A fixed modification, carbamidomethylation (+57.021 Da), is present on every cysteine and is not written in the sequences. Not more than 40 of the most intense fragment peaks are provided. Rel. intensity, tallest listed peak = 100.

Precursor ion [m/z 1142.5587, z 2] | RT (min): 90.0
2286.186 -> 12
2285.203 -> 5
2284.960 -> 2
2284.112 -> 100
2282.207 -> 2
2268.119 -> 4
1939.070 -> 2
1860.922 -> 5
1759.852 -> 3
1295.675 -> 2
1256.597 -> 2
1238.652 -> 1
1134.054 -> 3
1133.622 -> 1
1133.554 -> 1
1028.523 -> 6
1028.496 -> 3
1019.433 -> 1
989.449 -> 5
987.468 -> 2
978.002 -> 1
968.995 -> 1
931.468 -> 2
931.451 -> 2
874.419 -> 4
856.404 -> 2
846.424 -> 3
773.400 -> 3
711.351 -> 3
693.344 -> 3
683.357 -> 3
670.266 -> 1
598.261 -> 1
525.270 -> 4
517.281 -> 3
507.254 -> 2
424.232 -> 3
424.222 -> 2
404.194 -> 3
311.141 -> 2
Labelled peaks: 311.141 [b(2)], 404.194 [y(3)], 424.222 [b(3)], 507.254 [b(4)-H2O], 517.281 [y(4)], 525.270 [b(4)], 683.357 [a(5)], 693.344 [b(5)-H2O], 711.351 [b(5)], 773.400 [y(6)], 846.424 [a(6)], 856.404 [b(6)-H2O], 874.419 [b(6)], 931.468 [y(8)], 989.449 [b(7)], 1028.523 [y(9)], 1133.554 [precursor-H2O++], 1134.054 [precursor-NH3++], 1238.652 [y(11)], 1256.597 [b(10)], 1295.675 [y(12)], 1759.852 [y(15)], 1860.922 [y(16)], 2284.112 [precursor]
Candidate: FYLTWYDGPLPSAQQLCPK - 99%
Mods: only the fixed ones
Calculated mass: 2283.1034 Da
Matched intensity: 79%
Backbone bonds with an ion: 12 of 18
Measured neutral mass: 2283.103 Da
Residues whose order the peaks leave open: F1-Y2, P9-L10, S12-A13, C17-K19

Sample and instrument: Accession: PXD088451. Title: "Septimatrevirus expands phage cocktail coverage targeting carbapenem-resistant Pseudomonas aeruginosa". Peptides were produced with trypsin as the protease. Instrument used: timsTOF HT.